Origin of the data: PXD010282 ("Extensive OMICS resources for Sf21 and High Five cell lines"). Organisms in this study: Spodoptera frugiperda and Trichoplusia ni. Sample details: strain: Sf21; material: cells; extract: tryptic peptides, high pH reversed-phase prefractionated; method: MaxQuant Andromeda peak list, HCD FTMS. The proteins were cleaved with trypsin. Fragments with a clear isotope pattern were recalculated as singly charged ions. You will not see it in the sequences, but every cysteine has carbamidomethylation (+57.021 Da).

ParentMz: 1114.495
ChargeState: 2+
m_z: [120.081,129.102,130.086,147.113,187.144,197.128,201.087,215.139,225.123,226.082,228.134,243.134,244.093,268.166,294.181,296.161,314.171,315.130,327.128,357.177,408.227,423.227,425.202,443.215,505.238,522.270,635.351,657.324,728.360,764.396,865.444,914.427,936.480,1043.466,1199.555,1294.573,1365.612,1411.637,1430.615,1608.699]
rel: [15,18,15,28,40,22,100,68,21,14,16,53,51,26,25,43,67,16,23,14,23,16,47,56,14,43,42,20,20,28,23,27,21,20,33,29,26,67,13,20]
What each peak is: y1 +K 147.113, y2 +F 294.181, y3 +N 408.227, y4 +N 522.270, y5 +L 635.351, y6 +E 764.396, y7 +T 865.444, y8 +A 936.480, b2 +EL 243.134, b3 +A 314.171, b4 +E 443.215, y1-H2O 129.102, y1-NH3 130.086, y4-NH3 505.238, y11-CH4SO 1294.573, y12-CH4SO 1365.612, y14-CH4SO 1608.699, b2-H2O 225.123, b3-H2O 296.161, b4-H2O 425.202, a2 215.139, internal-AE 201.087, internal-NE-H2O 226.082, internal-IN 228.134, internal-NE 244.093, internal-NEA 315.130, internal-EIN 357.177, imm F 120.081
Proposed peptide: ELAEINEACDM[+15.9949]ATELNNFK
Reliability: firm
Modified residues: oxidation on M11
Molecular formula: C92H146N24O36S2
Theoretical neutral mass: 2226.9773 Da
Intensity explained: 74%
Bond coverage: 11 of 18
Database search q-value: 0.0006
Precursor neutral mass: 2226.975 Da
Stretches of unproven order: E1-L2, I5-M11